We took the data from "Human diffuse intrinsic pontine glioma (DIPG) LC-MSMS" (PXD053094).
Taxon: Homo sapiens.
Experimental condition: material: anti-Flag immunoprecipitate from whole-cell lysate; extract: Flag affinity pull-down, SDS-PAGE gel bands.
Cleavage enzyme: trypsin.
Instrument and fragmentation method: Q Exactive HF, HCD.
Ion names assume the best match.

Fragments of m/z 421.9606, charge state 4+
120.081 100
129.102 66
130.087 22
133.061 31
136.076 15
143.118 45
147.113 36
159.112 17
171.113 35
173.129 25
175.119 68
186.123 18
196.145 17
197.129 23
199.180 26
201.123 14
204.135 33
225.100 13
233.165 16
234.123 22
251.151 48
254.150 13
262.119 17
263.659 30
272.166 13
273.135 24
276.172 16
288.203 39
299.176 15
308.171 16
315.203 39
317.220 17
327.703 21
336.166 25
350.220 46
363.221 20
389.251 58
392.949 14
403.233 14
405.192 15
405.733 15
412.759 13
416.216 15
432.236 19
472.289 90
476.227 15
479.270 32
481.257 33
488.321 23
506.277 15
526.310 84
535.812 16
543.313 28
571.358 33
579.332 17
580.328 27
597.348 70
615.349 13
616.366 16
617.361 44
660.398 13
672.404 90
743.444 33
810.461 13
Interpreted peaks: y_1 at 175.119, y_2 at 288.203, y_3 at 389.251, y_4 at 526.310, y_4²⁺ at 263.659, y_5 at 597.348, y_5²⁺ at 299.176, y_7 at 810.461, y_7²⁺ at 405.733, y_8²⁺ at 479.270, y_9²⁺ at 535.812, y_10³⁺ at 403.233, y_11³⁺ at 432.236, y_12³⁺ at 481.257, y_3-H2O²⁺ at 186.123, y_5-H2O at 579.332, internal-VAH at 308.171, immonium F at 120.081
Proposed sequence: DQM(ox)SHLFNVAHTLR
Confidence in the match: 99%
Competing matches: none found
Chemical formula: C72H113N23O22S | Calculated mass: 1683.8151 Da | Precursor mass error: -1.1 ppm | Cleavages seen: 11 of 13 | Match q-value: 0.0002 | Protein match: Multifunctional protein CAD (CAD, P27708) | Measured neutral mass: 1683.813 Da | Order not fixed by the main ion series: D1-Q2, N8-V9